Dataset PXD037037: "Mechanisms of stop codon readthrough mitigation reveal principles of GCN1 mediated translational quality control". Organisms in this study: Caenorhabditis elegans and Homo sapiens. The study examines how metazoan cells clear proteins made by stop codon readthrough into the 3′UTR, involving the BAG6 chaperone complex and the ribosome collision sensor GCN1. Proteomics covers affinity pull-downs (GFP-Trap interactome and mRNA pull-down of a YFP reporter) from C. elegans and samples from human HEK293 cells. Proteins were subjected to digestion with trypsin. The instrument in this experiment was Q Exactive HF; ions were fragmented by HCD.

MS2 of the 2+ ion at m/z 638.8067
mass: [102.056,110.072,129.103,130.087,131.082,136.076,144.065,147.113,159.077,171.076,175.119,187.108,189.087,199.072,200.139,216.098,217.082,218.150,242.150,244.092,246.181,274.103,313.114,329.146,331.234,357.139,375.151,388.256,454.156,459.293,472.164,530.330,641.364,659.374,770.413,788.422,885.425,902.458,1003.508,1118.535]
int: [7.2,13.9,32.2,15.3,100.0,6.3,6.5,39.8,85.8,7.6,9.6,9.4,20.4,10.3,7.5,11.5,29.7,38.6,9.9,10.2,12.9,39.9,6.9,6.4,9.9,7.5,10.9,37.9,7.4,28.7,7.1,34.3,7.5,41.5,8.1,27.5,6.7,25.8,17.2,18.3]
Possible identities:
1. SADTNEEAAGLAK (very strong, 99%)
Modified residues: none; Elemental formula: C51H85N15O23; Theoretical neutral mass: 1275.5943 Da; Precursor mass error: +3.6 ppm; Source protein: Endoplasmic reticulum transmembrane protein (4D656, G5EBI0); Observed mass: 1275.599 Da; Termini: one end was not made by the enzyme
Identified fragments: 147.113 = y1+; 218.150 = y2+; 331.234 = y3+; 388.256 = y4+; 459.293 = y5+; 530.330 = y6+; 659.374 = y7+; 788.422 = y8+; 902.458 = y9+; 1003.508 = y10+; 1118.535 = y11+; 159.077 = b2+; 274.103 = b3+; 375.151 = b4+; 129.103 = y1-H2O+; 130.087 = y1-NH3+; 200.139 = y2-H2O+; 641.364 = y7-H2O+; 885.425 = y9-NH3+; 357.139 = b4-H2O+; 472.164 = b5-NH3+; 131.082 = a2+; 189.087 = int DT-CO; 199.072 = int DT-H2O; 216.098 = int TN; 217.082 = int DT; 242.150 = int AGL; 244.092 = int NE; 329.146 = int EAAG; 102.056 = E immonium